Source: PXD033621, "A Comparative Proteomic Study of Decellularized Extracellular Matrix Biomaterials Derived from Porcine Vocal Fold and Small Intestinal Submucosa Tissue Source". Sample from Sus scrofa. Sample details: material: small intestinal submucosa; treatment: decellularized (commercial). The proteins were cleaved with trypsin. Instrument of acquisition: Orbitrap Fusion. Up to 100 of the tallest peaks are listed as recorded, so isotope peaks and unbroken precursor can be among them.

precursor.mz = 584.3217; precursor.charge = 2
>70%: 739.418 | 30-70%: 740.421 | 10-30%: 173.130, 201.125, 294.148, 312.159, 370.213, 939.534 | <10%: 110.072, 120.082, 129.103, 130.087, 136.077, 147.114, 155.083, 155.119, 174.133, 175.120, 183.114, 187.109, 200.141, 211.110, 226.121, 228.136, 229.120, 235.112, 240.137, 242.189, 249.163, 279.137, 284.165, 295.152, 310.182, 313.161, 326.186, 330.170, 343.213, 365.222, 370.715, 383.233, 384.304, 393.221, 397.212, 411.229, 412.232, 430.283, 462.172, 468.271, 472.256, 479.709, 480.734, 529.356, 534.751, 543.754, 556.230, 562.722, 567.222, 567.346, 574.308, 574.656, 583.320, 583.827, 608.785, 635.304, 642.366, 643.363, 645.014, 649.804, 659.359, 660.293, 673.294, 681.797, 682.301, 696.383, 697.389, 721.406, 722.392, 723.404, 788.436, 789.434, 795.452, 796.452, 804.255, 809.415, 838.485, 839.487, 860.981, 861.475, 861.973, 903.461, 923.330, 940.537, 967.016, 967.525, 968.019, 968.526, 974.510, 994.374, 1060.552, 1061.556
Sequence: EVTVPGLEPAR
P(correct): 99%
Modified residues: none | Calculated mass: 1166.6295 Da | Precursor error: -0.6 ppm | Share of listed intensity explained: 61% | Cleavages seen: 7 of 10 | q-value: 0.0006
Peaks accounted for: 155.08 -> PG internal | 175.12 -> y1 | 201.13 -> a2 | 211.11 -> b2-H2O | 229.12 -> b2 | 312.16 -> b3-H2O | 313.16 -> b3-H2O isotope | 326.19 -> y3-NH3 | 330.17 -> b3 | 343.21 -> y3 | 370.21 -> y7++ | 370.72 -> y7++ isotope | 397.21 -> PGLE internal | 411.23 -> b4-H2O | 412.23 -> b4-H2O isotope | 472.26 -> y4 | 642.37 -> y6 | 643.36 -> y6 isotope | 721.41 -> y7-H2O | 722.39 -> y7-NH3 | 739.42 -> y7 | 740.42 -> y7 isotope | 838.49 -> y8 | 839.49 -> y8 isotope | 939.53 -> y9 | 940.54 -> y9 isotope